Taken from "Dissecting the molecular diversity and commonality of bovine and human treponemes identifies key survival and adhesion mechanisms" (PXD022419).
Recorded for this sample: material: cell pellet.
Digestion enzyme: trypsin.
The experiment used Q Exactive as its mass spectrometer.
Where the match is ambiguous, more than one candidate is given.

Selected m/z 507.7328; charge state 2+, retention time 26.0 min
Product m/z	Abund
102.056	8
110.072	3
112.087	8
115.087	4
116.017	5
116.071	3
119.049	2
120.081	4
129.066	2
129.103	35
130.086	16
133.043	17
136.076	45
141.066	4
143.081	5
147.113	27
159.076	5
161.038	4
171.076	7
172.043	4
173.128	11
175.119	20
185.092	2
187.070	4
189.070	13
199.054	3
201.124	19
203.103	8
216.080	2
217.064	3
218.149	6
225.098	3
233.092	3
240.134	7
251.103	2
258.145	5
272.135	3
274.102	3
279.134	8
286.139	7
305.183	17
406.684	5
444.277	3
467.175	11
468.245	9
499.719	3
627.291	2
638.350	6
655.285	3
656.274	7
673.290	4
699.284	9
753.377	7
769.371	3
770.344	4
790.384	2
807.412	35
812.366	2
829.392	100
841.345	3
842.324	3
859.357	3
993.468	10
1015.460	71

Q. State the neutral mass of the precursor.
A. 1013.451 Da, which is the difference m/z − 1.00728 multiplied by 2.

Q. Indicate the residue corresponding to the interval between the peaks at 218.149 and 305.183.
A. Taking the difference yields 87.034, in agreement with serine (S), residue mass 87.032.

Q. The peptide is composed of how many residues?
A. Residue count: 9.

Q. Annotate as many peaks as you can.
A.
imm(Y)	136.076
y1-H2O	129.103
y1	147.113
y2-NH3	201.124
y3	305.183
a1	133.043
y1-NH3	130.086
y4	468.245
internal-DGL	286.139
y7	753.377
y6	638.350
y2	218.149
internal-TDG	274.102

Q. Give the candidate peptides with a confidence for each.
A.
  C[+57.0215]TDGLYSAK | near certain, 99%

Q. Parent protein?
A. OmpA family protein (FUT82_09680, A0AAE6ITW8, Treponema phagedenis), residues 863 to 871; the same sequence is also encoded elsewhere (other genes: 1).

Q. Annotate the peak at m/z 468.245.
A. The ion y4 accounts for m/z 468.245: the last 4 residues (YSAK), charge 1+.

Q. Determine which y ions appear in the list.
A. y1, y2, y3, y4, y6 and y7.